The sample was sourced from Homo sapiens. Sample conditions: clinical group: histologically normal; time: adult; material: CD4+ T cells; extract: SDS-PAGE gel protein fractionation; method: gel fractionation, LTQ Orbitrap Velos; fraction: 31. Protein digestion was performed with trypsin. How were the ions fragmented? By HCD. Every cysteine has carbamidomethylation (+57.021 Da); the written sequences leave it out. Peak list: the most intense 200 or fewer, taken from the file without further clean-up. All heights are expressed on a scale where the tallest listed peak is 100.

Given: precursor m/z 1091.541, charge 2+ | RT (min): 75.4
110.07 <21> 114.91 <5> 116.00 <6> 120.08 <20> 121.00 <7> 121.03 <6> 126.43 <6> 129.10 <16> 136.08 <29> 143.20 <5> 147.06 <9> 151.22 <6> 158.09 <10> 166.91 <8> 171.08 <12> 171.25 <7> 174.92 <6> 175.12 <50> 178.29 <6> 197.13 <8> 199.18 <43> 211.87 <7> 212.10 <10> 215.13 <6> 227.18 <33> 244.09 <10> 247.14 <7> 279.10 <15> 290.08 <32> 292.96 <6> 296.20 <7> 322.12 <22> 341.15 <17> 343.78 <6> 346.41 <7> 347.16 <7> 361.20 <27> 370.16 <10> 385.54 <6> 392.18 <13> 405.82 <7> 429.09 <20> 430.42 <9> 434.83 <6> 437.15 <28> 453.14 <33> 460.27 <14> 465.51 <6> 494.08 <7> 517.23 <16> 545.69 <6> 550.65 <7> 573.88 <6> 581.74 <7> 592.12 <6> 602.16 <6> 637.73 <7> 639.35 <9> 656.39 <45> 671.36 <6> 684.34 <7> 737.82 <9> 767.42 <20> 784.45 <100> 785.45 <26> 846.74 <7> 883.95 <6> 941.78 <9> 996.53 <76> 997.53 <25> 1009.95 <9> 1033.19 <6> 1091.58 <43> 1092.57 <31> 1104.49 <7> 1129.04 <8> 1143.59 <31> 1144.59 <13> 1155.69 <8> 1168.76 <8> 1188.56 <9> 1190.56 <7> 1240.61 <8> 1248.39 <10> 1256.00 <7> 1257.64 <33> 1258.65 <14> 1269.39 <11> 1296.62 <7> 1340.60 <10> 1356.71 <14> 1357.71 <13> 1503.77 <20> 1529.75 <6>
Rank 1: [+43.0058]-LLYDMFVNFPDQPVVWR (very strong)
Chemical formula: C104H148N24O26S
Share of listed intensity explained: 49%
Cleavages seen: 10 of 16
Source protein: Integrator complex subunit 10 (INTS10, Q9NVR2)
Organism: Homo sapiens
Observed mass: 2181.067 Da
Residues the ladder does not order: L1-M5, P10-D11, P13-V14
Peak assignments: y6 = 784.45; y8 = 996.53; y1 = 175.12; y5 = 656.39; y10 = 1257.64; y9 = 1143.59; immonium Y = 136.08; y2 = 361.20; y6 isotope = 785.45; y8 isotope = 997.53; y12 = 1503.77; immonium F = 120.08; y6-NH3 = 767.42; int(PDQ) = 341.15; a1 = 129.10; int(YD) = 279.10; y10 isotope = 1258.65; y3 = 460.27; y11 = 1356.71; y9 isotope = 1144.59; int(LYD) = 392.18; y11 isotope = 1357.71; y1-NH3 = 158.09; int(DQ) = 244.09; y5-NH3 = 639.35; y10-NH3 = 1240.61; int(PV) = 197.13; int(PVV) = 296.20; int(FV) = 247.14